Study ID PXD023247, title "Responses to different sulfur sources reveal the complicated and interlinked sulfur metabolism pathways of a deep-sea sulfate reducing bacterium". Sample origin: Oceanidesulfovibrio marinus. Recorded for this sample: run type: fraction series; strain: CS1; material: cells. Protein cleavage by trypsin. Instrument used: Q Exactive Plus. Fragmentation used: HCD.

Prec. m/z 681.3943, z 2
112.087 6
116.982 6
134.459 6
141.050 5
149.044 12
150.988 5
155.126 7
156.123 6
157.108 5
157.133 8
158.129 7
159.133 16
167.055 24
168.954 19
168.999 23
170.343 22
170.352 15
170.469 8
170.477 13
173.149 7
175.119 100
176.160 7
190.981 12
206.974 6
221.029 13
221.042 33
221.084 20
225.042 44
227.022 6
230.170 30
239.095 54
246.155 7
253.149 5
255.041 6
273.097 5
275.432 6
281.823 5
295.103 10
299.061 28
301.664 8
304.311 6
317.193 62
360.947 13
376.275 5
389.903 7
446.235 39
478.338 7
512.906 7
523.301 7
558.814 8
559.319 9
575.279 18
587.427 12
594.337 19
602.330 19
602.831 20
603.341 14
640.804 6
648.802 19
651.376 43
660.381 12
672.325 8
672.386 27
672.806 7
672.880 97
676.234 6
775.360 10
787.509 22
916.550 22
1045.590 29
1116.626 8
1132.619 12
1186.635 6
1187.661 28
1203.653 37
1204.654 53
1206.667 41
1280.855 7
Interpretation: (+229.16)-K(+229.16)AEEEAAR (confidence 99%)
Molecular formula: C52[13C]8H102N14[15N]2O19; Calculated mass: 1360.7716 Da; Share of listed intensity explained: 41%; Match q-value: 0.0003; Residues the ladder does not order: A2-E3
Assignments: imm R-17 at 112.087, y1-18 at 157.108, y1 at 175.119, intact tag at 230.170, y2 at 246.155, y3 at 317.193, y4 at 446.235, b5(2+) at 523.301, b6(2+) at 558.814, b6(2+) 13C at 559.319, y5 at 575.279, b1 at 587.427, b7(2+) at 594.337, prec-18(2+) at 672.386, prec-17(2+) at 672.880, y7 at 775.360, b3 at 787.509, b4 at 916.550, b5 at 1045.590, b6 at 1116.626, b7 at 1187.661